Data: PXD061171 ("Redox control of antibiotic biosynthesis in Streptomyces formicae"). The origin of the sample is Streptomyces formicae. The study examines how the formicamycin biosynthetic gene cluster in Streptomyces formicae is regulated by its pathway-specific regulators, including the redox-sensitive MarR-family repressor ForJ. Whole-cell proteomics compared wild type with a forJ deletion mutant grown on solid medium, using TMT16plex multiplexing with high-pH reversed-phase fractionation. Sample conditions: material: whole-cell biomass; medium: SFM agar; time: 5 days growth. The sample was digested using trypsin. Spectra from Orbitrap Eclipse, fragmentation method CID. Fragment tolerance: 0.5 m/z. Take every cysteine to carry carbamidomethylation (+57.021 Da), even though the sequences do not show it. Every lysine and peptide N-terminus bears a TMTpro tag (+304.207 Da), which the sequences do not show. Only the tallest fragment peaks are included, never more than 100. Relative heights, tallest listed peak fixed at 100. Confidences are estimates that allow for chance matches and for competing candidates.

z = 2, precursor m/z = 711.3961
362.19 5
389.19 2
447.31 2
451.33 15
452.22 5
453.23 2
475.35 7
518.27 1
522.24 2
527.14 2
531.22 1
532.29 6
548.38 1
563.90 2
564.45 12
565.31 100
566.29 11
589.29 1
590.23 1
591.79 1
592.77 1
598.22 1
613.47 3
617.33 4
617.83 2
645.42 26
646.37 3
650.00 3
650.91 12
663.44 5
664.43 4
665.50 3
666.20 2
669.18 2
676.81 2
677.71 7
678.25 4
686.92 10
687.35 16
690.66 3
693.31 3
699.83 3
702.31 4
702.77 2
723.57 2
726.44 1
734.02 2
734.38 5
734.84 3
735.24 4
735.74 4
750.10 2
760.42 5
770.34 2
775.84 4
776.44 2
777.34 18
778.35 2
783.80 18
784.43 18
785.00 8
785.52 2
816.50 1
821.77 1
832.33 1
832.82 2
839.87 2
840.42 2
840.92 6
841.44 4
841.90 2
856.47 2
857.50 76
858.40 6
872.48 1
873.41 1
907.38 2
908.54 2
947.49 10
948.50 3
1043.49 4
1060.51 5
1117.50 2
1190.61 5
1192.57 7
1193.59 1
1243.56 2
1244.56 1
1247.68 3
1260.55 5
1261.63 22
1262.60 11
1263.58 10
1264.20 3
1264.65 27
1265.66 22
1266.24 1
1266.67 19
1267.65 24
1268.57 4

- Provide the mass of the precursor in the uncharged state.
  The neutral mass is 1420.778 Da, from (m/z − 1.00728) × 2.

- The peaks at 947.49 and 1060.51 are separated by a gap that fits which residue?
  The residue mass of leucine or isoleucine (L/I) is 113.08, which matches the gap of 113.02.

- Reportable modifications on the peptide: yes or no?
  No, there is none to report.

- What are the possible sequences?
  GLGLPDWFGR [0.99]

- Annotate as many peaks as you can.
  565.31,y4+
777.34,y6+
947.49,y8+
1060.51,y9+
475.35,b2+
532.29,b3+
645.42,b4+
857.50,b6+
1190.61,b8+
1247.68,b9+
760.42,y6-NH3+
566.29,y4+ M+1
646.37,b4+ M+1
778.35,y6+ M+1
858.40,b6+ M+1
948.50,y8+ M+1

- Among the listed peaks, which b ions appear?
  b2, b3, b4, b6, b8 and b9.

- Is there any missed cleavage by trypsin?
  Zero.

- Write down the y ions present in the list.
  y4, y6, y8 and y9.